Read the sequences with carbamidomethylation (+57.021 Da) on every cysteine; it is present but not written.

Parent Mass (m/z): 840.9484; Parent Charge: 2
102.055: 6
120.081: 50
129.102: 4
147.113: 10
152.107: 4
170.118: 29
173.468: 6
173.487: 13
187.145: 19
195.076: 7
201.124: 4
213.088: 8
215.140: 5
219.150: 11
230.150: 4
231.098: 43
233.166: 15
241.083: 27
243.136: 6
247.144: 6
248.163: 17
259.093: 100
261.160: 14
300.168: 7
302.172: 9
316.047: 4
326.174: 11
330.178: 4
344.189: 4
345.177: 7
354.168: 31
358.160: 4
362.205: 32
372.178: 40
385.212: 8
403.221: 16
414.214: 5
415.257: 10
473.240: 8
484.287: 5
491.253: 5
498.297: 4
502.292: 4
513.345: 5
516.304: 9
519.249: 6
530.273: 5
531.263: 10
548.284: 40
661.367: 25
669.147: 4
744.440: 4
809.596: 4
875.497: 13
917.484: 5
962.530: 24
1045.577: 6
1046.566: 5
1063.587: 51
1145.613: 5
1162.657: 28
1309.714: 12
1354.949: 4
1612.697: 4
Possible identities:
1. EELFVTSK[hydroxyisobutyryl]LWNTK	90%
Modified residues: hydroxyisobutyrylation on K8; Precursor mass error: +3.1 ppm; Bonds covered: 11 of 12; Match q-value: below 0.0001; Neutral mass: 1679.882 Da; Order taken from the database: none
Identified fragments:
  102.055 a1
  120.081 immonium F
  129.102 y1-H2O
  147.113 y1
  201.124 internal VT
  215.140 internal EL-CO
  219.150 internal FV-CO
  230.150 y2-H2O
  231.098 a2
  233.166 internal LF-CO
  241.083 b2-H2O
  243.136 internal EL
  247.144 internal FV
  248.163 y2
  259.093 b2
  261.160 internal LF
  302.172 internal SK[hydroxyisobutyryl]
  344.189 y3-H2O
  345.177 y3-NH3
  354.168 b3-H2O
  362.205 y3
  372.178 b3
  385.212 internal TSK[hydroxyisobutyryl]-H2O
  403.221 internal TSK[hydroxyisobutyryl]
  414.214 internal LWN
  415.257 internal SK[hydroxyisobutyryl]L
  491.253 a4
  502.292 internal VTSK[hydroxyisobutyryl]
  516.304 internal TSK[hydroxyisobutyryl]L
  519.249 b4
  530.273 y4-H2O
  531.263 y4-NH3
  548.284 y4
  661.367 y5
  875.497 y6
  962.530 y7
  1045.577 y8-H2O
  1046.566 y8-NH3
  1063.587 y8
  1145.613 y9-NH3
  1162.657 y9
  1309.714 y10

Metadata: Species of origin: Mus musculus. Proteins were cut into peptides with trypsin. Fragmentation was carried out by HCD, with Q Exactive Plus as the instrument.